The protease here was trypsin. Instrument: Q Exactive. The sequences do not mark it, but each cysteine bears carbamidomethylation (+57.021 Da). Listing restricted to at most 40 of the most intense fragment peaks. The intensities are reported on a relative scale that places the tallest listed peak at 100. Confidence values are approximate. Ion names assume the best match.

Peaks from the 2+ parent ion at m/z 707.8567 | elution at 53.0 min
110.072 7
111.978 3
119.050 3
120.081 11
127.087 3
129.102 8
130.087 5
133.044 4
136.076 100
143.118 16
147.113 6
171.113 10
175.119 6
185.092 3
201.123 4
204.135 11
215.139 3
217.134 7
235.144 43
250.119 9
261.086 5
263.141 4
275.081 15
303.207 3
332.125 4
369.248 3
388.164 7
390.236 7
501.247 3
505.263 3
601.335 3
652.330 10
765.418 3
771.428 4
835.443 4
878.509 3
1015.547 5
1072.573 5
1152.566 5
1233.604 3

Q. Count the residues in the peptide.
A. Length: 13 residues.

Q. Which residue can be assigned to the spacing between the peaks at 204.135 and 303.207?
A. The spacing comes out at 99.072. That corresponds to valine (V), residue mass 99.068.

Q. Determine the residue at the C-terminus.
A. Lysine, symbol K.

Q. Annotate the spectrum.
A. 147.11 (y1+), 204.14 (y2+), 303.21 (y3+), 390.24 (y4+), 505.26 (y5+), 652.33 (y6+), 765.42 (y7+), 878.51 (y8+), 1152.57 (y11+), 263.14 (b2+), 129.10 (y1-H2O+), 130.09 (y1-NH3+), 235.14 (a2+), 275.08 (int. GGC), 388.16 (int. GGCL), 120.08 (F immonium), 133.04 (C(cam) immonium), 136.08 (Y immonium)

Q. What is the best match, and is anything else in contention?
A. YVGGCLIFDSVGK (very high)